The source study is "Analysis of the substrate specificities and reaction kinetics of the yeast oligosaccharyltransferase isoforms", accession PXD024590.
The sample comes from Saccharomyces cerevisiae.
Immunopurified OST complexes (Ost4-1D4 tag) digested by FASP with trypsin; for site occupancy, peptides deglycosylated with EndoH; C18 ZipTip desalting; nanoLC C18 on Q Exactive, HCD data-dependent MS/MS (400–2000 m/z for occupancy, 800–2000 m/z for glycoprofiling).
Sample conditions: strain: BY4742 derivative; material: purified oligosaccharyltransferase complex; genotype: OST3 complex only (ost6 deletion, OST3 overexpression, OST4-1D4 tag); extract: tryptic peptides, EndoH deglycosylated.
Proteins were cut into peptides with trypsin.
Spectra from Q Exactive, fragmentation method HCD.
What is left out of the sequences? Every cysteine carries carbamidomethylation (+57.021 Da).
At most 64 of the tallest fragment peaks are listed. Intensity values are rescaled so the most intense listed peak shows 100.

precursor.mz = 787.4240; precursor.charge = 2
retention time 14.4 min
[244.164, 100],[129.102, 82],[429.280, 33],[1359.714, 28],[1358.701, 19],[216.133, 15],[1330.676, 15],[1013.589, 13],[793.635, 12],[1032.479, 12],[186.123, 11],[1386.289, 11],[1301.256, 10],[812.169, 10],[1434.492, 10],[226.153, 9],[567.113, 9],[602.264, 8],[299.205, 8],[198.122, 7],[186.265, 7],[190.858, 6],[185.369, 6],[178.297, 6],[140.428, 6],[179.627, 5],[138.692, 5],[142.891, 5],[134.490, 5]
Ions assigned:
y2 +PK	244.164
y4 +GK	429.280
y9	1013.589
y12 +SEE	1358.701
b2 +SK	216.133
b9	1032.479
b12 +LGK	1330.676
y1-H2O	129.102
y2-H2O	226.153
b2-H2O	198.122
int GK	186.123
int LGK	299.205
y12+i	1359.714
Shortlist:
- SKSEEQETILGKPK [90%]
Precursor mass error: -1.6 ppm | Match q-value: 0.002 | From protein: Nucleoporin NUP116/NSP116 (NUP116, Q02630) | Taxon: Saccharomyces cerevisiae